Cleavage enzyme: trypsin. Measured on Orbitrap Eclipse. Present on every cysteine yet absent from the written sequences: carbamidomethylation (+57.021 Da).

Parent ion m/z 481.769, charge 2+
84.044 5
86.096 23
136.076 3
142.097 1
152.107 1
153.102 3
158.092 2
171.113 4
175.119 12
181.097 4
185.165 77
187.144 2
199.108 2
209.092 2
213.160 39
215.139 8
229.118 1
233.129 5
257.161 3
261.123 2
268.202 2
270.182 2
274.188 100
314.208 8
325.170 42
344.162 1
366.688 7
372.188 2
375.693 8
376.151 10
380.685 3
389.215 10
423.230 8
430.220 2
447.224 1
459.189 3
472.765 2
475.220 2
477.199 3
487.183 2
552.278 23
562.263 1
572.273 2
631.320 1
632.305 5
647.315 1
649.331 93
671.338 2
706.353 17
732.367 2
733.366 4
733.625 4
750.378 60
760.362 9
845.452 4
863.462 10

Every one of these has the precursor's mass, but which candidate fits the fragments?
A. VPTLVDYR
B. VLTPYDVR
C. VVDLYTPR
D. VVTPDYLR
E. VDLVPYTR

VLTPYDVR, option B. Count the b and y ions that match: 3 for A, 11 for B, 2 for C, 2 for D and 2 for E.

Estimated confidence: confident, 99%
Assignments: y1 (175.119) | y2 (274.188) | y3 (389.215) | y4 (552.278) | y5 (649.331) | y5++ (325.170) | y6 (750.378) | y6++ (375.693) | y7 (863.462) | b2 (213.160) | b3 (314.208) | y1-NH3 (158.092) | y2-NH3 (257.161) | y3-NH3 (372.188) | y5-H2O (631.320) | y5-NH3 (632.305) | y6-H2O (732.367) | y6-H2O++ (366.688) | y7-H2O (845.452) | y7-H2O++ (423.230) | b6-H2O (671.338) | a2 (185.165) | p-H2O++ (472.765) | internal TP-CO (171.113) | internal TP-H2O (181.097) | internal LT-CO (187.144) | internal TP (199.108) | internal LT (215.139) | internal PY-CO (233.129) | internal PY (261.123) | internal PYD (376.151) | internal PYDV (475.220) | internal TPYD (477.199) | Imm-L/I (86.096) | Imm-Y (136.076)